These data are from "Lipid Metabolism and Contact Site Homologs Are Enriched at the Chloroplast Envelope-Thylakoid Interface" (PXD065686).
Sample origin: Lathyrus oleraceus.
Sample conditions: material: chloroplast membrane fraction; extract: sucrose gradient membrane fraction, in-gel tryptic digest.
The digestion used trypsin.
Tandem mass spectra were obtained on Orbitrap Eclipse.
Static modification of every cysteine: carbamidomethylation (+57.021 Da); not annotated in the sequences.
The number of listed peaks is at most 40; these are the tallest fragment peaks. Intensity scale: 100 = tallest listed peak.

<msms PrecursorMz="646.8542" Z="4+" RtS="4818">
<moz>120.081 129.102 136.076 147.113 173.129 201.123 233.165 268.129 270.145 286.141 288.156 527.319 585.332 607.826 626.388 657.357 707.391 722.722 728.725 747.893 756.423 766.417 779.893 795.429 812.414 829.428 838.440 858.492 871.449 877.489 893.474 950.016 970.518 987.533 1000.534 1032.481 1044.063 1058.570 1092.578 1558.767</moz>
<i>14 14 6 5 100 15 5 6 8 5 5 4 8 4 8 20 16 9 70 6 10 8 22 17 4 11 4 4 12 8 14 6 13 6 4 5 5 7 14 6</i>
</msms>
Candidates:
* SLSLPSTIKVPDM[Oxidation]TKVDVPNLGEK (firm)
Mods: oxidation on M13
Matched intensity: 80%
Cleavages seen: 14 of 23
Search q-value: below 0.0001
From protein: Uncharacterized protein (KIW84_052904, A0A9D4WRB0)
Taxon: Pisum sativum
Neutral mass: 2583.388 Da
Order not fixed by the main ion series: S1-L2, P11-K15, P19-E23
Fragment annotation: 173.129 = a2, 728.725 = y20+++, 779.893 = y14++, 657.357 = y6, 795.429 = y22+++, 201.123 = b2, 893.474 = y16++, 129.102 = y1-H2O, 1092.578 = y20++, 970.518 = y9, 871.449 = y8, 829.428 = y15++, 756.423 = y7, 766.417 = y21+++, 626.388 = int PSTIKV, 270.145 = b3-H2O, 950.016 = y17++, 1558.767 = y14, 747.893 = y14-CH4SO++, 268.129 = int PST-H2O, 1044.063 = y19++, 147.113 = y1, 288.156 = b3, 286.141 = int PST, 1000.534 = y18++, 527.319 = int PSTIK